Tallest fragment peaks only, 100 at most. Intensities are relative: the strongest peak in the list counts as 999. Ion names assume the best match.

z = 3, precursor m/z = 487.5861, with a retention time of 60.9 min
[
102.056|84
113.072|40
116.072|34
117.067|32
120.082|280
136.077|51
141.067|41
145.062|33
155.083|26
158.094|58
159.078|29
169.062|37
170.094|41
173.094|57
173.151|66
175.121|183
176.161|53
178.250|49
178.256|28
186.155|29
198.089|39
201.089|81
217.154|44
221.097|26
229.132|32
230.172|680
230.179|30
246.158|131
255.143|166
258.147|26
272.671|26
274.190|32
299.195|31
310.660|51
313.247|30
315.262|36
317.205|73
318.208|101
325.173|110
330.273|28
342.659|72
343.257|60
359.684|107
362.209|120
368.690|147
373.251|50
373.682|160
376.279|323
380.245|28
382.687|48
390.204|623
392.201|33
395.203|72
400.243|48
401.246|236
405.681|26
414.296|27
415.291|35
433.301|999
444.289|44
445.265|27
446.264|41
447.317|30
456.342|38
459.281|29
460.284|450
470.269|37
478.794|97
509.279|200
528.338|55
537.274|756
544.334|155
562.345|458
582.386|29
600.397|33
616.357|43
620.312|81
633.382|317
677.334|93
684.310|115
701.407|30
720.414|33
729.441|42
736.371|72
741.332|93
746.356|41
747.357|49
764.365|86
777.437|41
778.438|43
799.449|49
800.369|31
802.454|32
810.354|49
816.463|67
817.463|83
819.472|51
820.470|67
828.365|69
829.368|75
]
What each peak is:
376.279,y1
433.301,y2
217.154,y2++
562.345,y3
633.382,y4
720.414,y5
777.437,y6
390.204,b1
537.274,b2
684.310,b3
741.332,b4
828.365,b5
415.291,y2-H2O
544.334,y3-H2O
272.671,y3-H2O++
616.357,y4-NH3
620.312,b3-CH4SO
677.334,b4-CH4SO
764.365,b5-CH4SO
810.354,b5-H2O
362.209,a1
509.279,a2
800.369,a5
117.067,internal GS-CO
141.067,internal SA-H2O
145.062,internal GS
159.078,internal SA
173.094,internal AE-CO
201.089,internal AE
102.056,E immonium
120.082,F immonium
230.172,cleaved tag
Match: (+229.16)-C(+57.02)FM(+15.99)GSAEGK(+229.16)
How sure: high, 99%
Modifications: a TMT 6/10/11-plex tag on the N-terminus, carbamidomethylation on C1, oxidation on M3 and a TMT 6/10/11-plex tag on K9
Formula: C56[13C]8H103N13[15N]2O19S2
Calculated monoisotopic mass: 1459.7205 Da
Cleavages seen: 8 of 8
Protein's organism: Desulfitobacterium hafniense
Neutral mass: 1459.736 Da

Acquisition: Sample organism: Desulfitobacterium hafniense DCB-2. Recorded for this sample: strain: DCB-2; material: cells; extract: OFF-Gel peptide fraction; fraction: 06. Enzyme: trypsin. Acquisition details: instrument Orbitrap Fusion Lumos, fragmentation HCD.